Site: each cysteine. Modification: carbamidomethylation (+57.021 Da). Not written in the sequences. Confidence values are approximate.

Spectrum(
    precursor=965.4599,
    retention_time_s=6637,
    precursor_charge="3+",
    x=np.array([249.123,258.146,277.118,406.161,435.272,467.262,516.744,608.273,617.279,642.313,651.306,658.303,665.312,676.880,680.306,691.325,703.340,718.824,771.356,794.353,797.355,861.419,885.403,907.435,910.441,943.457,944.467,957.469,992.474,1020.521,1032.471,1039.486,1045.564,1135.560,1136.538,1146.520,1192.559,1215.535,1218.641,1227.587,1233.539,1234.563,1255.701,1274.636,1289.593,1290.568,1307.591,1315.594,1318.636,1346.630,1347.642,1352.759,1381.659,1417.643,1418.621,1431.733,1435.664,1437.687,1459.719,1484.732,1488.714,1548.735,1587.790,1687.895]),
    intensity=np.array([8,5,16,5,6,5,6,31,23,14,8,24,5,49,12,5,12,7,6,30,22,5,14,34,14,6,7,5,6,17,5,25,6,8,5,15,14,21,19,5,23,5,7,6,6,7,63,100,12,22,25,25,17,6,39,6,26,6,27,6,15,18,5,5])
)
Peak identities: 680.306 is y6, 794.353 is y7 +N, 907.435 is y8 +L, 1020.521 is y9 +I, 1135.560 is y10 +D, 1192.559 is y11 +G, 1307.591 is y12 +N(deam), 1435.664 is y13 +Q, 1548.735 is y14 +L, 642.313 is b5, 771.356 is b6 +E, 885.403 is b7 +N, 1032.471 is b8 +F, 516.744 is b8^2+, 1146.520 is b9 +N, 1233.539 is b10 +S, 617.279 is b10^2+, 1346.630 is b11 +L, 1459.719 is b12 +L, 1587.790 is b13 +Q, 258.146 is y2-H2O, 1289.593 is y12-H2O, 1290.568 is y12-NH3, 1417.643 is y13-H2O, 1418.621 is y13-NH3, 1215.535 is b10-H2O, 608.273 is b10-H2O^2+, 665.312 is b11-NH3^2+, 1318.636 is a11, 1347.642 is b11 13C
Best hit: IRQEDENFNSLLQN(deam)GDILNSSTEEK
Assignment confidence: 0.99
PTMs: deamidation on N14
Molecular formula: C120H192N34O49
Calculated monoisotopic mass: 2893.3577 Da
Matched intensity: 54%
Protein: Erbin (ERBIN, Q96RT1)
Protein positions: 695-719
Protein's organism: Homo sapiens
Observed mass: 2893.358 Da

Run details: The sample derives from Homo sapiens. Recorded for this sample: run type: fraction series; material: cell lysate tryptic digest; method: 2D SCX-RP UHPLC-MS/MS, long gradients; fraction: SCX 20 mM salt step. enzyme=trypsin. Note that fragmentation was by HCD.